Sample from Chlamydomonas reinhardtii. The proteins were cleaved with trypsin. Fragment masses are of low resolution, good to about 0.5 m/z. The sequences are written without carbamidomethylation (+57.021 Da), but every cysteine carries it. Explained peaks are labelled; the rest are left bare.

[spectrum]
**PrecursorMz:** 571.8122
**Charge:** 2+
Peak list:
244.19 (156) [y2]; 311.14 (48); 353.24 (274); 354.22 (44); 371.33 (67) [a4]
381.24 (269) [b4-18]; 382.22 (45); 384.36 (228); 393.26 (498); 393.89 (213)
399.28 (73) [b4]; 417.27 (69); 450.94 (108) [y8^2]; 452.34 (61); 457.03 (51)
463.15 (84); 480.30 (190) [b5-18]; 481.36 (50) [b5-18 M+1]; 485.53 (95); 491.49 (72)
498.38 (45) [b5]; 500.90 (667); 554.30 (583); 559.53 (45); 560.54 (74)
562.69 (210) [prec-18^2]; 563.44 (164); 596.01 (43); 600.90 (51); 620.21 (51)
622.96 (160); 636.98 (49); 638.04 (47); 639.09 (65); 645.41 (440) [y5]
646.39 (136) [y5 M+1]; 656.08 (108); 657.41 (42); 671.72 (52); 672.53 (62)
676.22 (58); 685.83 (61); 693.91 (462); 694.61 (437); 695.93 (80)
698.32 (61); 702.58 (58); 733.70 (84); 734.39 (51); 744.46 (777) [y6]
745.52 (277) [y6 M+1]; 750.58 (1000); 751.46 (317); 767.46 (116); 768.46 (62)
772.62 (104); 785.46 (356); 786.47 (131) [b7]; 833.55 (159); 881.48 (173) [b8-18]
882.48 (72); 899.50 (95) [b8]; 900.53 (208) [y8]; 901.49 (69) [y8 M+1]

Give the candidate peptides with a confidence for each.
ELGVVCQLPK 99%

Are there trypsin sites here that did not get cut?
Zero missed sites.

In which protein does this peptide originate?
Obg-like ATPase 1 (CHLRE_02g104900v5, A8I495), residues 281 to 290.